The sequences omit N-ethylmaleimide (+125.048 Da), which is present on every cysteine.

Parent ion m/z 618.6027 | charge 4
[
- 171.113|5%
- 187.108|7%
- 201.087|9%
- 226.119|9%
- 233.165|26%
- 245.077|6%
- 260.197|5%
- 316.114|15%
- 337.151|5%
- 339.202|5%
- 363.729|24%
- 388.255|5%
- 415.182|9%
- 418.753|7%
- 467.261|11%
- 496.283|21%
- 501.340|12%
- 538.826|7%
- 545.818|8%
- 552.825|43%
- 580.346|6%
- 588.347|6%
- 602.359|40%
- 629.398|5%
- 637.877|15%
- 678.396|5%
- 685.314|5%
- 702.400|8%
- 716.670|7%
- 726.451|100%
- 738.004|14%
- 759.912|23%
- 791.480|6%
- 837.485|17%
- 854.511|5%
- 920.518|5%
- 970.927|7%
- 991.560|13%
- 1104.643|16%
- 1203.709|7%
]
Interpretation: GIHKLEIEALVAEDVQPQLQLK (0.99)
Modifications: none
Calculated monoisotopic mass: 2470.3795 Da
Protein match: Tripeptidyl-peptidase 2 (TppII, Q9V6K1)
Location: 884-905
Assignments:
b2: 171.113
int EA: 201.087
int QP: 226.119
int ED: 245.077
y2: 260.197
int AED: 316.114
int PQL: 339.202
y6 2+: 363.729
y3: 388.255
int VAED: 415.182
int QPQL: 467.261
b9 2+: 496.283
y4: 501.340
b10 2+: 552.825
int PQLQL: 580.346
b11 2+: 602.359
y5: 629.398
b12 2+: 637.877
b6: 678.396
b13 2+: 702.400
y6: 726.451
b14 2+: 759.912
b7: 791.480
y7-NH3: 837.485
y7: 854.511
b8: 920.518
b9: 991.560
b10: 1104.643
b11: 1203.709

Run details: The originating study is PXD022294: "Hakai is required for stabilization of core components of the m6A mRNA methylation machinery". Sampled organism(s): Drosophila melanogaster. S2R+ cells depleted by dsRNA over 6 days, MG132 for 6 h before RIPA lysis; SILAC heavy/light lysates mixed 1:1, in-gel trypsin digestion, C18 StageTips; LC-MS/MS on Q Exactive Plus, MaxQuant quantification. Conditions of this sample: strain: S2R+; material: cells; genotype: control knockdown (lacZ dsRNA). Protease for the digest: trypsin. Recorded with HCD fragmentation (instrument: Q Exactive Plus).